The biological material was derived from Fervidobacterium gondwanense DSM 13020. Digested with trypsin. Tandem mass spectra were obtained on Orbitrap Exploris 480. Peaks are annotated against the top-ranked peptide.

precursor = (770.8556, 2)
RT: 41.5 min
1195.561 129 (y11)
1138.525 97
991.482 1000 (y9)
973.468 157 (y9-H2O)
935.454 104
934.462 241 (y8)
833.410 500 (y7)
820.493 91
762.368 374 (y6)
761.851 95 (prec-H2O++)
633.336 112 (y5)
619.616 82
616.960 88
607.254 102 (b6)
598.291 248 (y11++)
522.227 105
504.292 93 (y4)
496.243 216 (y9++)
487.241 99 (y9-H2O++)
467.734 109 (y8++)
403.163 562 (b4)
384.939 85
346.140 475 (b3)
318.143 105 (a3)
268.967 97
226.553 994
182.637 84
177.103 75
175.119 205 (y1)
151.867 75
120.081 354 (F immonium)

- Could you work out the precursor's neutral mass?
  From (m/z − 1.00728) × 2 we get 1539.697 Da.

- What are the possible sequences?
    [-17.0265]-QYAGFGTAEESNKR (secure, 99%)

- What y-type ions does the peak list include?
  y1, y4, y5, y6, y7, y8, y9 and y11.

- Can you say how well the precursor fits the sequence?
  A theoretical m/z of 770.8550 puts the error at +0.8 ppm.